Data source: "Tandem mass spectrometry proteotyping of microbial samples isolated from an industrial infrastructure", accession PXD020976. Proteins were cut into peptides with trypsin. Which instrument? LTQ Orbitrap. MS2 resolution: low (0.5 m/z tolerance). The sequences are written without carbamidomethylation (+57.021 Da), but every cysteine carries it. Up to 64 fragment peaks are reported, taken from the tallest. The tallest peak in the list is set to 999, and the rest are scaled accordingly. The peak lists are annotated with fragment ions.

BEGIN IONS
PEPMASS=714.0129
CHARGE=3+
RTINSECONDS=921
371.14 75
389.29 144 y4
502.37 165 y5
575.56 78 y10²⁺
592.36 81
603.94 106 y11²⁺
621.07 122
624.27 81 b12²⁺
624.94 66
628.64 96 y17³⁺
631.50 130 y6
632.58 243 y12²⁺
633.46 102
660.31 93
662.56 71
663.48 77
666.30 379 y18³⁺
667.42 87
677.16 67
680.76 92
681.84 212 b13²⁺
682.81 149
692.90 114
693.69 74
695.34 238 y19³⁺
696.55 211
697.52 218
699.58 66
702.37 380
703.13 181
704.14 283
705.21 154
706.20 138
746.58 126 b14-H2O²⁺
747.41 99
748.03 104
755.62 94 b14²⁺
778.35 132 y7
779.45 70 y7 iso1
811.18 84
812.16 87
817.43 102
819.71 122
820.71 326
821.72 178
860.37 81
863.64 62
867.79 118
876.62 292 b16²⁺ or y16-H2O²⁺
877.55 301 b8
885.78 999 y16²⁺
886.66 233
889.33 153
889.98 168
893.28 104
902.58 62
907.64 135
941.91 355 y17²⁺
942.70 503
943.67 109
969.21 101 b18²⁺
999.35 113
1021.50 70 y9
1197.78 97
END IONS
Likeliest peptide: GSLLEM(ox)TEGGKQDFEIGQGK
Confidence in the match: 0.99
Modifications: oxidation on M6
Chemical formula: C90H146N24O34S
Calculated monoisotopic mass: 2139.0154 Da
Error: +0.7 ppm
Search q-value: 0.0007
Protein: Fumarylacetoacetase (LEL_02875, A0A168IL34)
Observed mass: 2139.017 Da